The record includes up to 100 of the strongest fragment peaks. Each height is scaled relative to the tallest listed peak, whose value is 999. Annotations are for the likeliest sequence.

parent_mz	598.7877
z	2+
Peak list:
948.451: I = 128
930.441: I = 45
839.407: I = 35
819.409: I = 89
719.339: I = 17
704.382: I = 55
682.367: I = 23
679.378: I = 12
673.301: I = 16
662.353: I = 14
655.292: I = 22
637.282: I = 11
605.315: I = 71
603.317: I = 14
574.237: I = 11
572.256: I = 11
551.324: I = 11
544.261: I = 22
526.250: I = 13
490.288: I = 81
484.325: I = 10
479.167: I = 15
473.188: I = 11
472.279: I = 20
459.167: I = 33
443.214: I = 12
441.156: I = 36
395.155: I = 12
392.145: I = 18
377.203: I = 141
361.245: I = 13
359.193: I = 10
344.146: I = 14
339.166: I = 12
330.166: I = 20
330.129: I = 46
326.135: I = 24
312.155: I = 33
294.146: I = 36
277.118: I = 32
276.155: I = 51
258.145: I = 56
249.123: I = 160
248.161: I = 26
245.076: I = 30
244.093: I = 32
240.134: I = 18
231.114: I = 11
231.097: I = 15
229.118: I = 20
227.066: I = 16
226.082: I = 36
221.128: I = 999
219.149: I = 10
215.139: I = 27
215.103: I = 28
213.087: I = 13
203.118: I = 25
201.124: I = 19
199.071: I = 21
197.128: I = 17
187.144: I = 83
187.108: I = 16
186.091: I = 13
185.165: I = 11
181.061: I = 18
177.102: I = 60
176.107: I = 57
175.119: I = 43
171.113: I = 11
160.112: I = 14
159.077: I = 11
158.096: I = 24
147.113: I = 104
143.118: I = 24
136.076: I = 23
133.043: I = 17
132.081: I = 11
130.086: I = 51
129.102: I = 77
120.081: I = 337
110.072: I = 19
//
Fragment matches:
* 147.113 = y1+
* 276.155 = y2+
* 377.203 = y3+
* 490.288 = y4+
* 605.315 = y5+
* 704.382 = y6+
* 819.409 = y7+
* 948.451 = y8+
* 249.123 = b2+
* 129.102 = y1-H2O+
* 130.086 = y1-NH3+
* 258.145 = y2-H2O+
* 359.193 = y3-H2O+
* 472.279 = y4-H2O+
* 930.441 = y8-H2O+
* 231.114 = b2-H2O+
* 221.128 = a2+
* 187.108 = internal DV-CO
* 187.144 = internal LT-CO
* 197.128 = internal LT-H2O
* 201.124 = internal DL-CO
* 213.087 = internal TE-H2O
* 215.103 = internal DV
* 215.139 = internal LT
* 227.066 = internal ED-H2O
* 229.118 = internal DL
* 231.097 = internal TE
* 245.076 = internal ED
* 277.118 = internal FE
* 312.155 = internal DLT-H2O
* 326.135 = internal EDV-H2O
* 330.129 = internal DVD
* 330.166 = internal DLT
* 344.146 = internal EDV
* 392.145 = internal FED
* 443.214 = internal DVDL
* 120.081 = immonium F
Best match: TFEDVDLTEK - 99%
Modifications: none | Calculated monoisotopic mass: 1195.5608 Da | Matched intensity: 76% | Backbone bonds with an ion: 8 of 9 | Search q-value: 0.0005 | Neutral mass: 1195.561 Da | Order not fixed by the main ion series: T1-F2

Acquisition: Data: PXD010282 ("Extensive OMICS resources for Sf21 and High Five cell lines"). The study's record names Spodoptera frugiperda and Trichoplusia ni. Recorded for this sample: strain: Sf21; material: cells; extract: tryptic peptides, high pH reversed-phase prefractionated; method: MaxQuant Andromeda peak list, HCD FTMS. For digestion, trypsin was used. Note that fragments of known charge are reported as if singly charged.